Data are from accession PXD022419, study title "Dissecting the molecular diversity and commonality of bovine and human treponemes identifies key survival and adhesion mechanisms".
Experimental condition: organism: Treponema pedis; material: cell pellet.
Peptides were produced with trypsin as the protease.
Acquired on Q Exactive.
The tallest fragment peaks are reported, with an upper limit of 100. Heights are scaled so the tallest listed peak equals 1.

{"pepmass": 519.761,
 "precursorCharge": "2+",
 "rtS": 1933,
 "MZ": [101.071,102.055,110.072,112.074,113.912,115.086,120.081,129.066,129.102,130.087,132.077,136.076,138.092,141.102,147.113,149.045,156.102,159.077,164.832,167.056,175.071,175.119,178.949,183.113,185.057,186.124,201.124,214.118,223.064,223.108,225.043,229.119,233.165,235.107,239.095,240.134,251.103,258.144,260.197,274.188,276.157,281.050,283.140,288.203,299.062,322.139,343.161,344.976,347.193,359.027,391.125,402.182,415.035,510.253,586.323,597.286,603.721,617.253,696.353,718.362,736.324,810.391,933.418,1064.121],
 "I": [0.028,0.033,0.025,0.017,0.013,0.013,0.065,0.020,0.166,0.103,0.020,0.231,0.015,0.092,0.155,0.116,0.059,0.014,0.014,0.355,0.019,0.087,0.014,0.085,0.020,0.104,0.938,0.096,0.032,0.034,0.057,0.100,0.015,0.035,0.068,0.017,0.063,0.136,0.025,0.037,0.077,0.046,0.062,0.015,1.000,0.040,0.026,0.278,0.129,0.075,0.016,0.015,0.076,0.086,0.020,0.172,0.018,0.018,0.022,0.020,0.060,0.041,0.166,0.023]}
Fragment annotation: y_1 +K = 147.113; y_2 +E = 276.157; y_3 +A = 347.193; y_4 +Y = 510.253; y_5 +S = 597.286; y_6 +V = 696.353; y_7 +N = 810.391; b_2 +DL = 229.119; b_3 +N = 343.161; y_1-H2O = 129.102; y_1-NH3 = 130.087; y_2-H2O = 258.144; a_2 = 201.124; internal-SYA = 322.139; E immonium = 102.055; Y immonium = 136.076
Top hit: DLNVSYAEK
ID confidence: 0.99
Other contenders: nothing close
Modifications: none; Chemical formula: C45H71N11O17; Monoisotopic mass: 1037.5029 Da; Share of listed intensity explained: 41%; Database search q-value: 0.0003; Protein: Methyl-accepting chemotaxis protein (TPE_2149, S6A1F2); Location: 41-49; Stretches of unproven order: D1-L2